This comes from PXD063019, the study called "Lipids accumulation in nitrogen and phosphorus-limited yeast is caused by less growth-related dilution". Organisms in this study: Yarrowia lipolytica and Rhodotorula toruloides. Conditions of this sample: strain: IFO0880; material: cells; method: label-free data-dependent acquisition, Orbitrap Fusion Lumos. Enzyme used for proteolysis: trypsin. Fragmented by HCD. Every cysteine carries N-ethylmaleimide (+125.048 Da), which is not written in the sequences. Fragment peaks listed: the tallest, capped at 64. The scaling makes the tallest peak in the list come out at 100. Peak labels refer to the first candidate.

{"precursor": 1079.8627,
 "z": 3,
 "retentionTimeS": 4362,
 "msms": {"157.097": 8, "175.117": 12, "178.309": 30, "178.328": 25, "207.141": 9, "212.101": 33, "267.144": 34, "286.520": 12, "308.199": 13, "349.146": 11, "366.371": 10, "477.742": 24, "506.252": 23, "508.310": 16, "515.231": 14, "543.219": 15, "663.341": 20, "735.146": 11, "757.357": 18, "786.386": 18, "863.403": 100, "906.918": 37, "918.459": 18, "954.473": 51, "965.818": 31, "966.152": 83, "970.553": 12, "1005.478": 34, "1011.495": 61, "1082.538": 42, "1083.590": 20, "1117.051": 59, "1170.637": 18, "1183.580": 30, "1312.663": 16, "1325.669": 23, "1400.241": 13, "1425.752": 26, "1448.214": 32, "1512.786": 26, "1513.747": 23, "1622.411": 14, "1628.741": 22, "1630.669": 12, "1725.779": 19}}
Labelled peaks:
mz,ion
175.12,y1+
786.39,y7+
954.47,y9+
477.74,y9++
1011.50,y10+
506.25,y10++
1082.54,y11+
1183.58,y12+
1325.67,y14+
663.34,y14++
757.36,y16++
1628.74,y17+
1725.78,y18+
863.40,y18++
906.92,y19++
1117.05,y23++
1448.21,y31++
212.10,b3+
918.46,b11+
1005.48,b12+
1312.66,b15+
1425.75,b16+
1512.79,b17+
508.31,int PPLIS
543.22,int PN(deam)GMAA
Proposed peptide: GGPMPGPGGPLSPPLISPN(deam)GMAATAGPASSTQHAR (prob. 90%)
Modified residues: deamidation on N19; Elemental formula: C138H221N41O45S2; Theoretical neutral mass: 3236.5707 Da; Error: -1.4 ppm; Protein's organism: Rhodotorula toruloides; Measured neutral mass: 3236.566 Da; Residues whose order the peaks leave open: G1-P3, P5-L11, P13-L15, G20-M21, P27-A28, S29-A34